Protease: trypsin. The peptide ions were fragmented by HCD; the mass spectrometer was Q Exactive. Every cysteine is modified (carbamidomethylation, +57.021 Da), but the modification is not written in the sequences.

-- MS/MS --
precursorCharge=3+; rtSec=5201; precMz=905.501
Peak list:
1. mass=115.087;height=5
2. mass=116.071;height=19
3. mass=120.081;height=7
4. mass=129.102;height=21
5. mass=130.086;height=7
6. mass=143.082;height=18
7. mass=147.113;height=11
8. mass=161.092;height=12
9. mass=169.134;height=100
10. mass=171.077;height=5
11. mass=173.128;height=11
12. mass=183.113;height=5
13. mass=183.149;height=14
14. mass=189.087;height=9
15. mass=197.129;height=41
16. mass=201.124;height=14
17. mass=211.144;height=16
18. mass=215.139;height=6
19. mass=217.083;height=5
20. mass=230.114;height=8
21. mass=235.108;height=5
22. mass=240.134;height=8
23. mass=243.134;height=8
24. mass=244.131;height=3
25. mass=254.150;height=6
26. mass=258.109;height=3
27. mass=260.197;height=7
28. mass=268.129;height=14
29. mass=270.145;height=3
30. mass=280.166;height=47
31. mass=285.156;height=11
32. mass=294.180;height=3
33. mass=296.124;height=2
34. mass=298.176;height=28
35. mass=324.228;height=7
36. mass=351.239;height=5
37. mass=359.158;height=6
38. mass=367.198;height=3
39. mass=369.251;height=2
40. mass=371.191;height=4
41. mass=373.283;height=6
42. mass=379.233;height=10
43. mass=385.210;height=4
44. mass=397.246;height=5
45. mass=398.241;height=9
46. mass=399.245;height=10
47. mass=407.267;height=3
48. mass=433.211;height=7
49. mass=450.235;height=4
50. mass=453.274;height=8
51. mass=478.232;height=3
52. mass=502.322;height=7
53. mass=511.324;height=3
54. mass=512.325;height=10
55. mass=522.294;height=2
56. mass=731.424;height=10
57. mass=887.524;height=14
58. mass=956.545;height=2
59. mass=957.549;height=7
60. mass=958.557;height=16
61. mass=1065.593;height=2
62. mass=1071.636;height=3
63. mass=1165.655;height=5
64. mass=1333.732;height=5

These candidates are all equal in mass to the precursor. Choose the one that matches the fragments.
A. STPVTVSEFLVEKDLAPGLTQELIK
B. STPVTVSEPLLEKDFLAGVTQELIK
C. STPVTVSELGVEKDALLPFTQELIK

Candidate B.

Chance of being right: 99%
Fragment ions:
mz,ion
120.081,imm. F
129.102,y1-H2O
130.086,y1-NH3
147.113,y1
161.092,a2
171.077,b2-H2O
189.087,b2
260.197,y2
268.129,b3-H2O
280.166,int(TPV-H2O)
298.176,int(TPV)
324.228,int(PLL)
359.158,int(TQE)
367.198,b4-H2O
371.191,int(QEL)
373.283,y3
385.210,b4
397.246,int(PVTV)
453.274,int(EPLL)
502.322,y4
731.424,y6
887.524,y8
957.549,y17(2+)
958.557,y9
1065.593,y19(2+)
1071.636,y10
1165.655,y21(2+)
1333.732,y12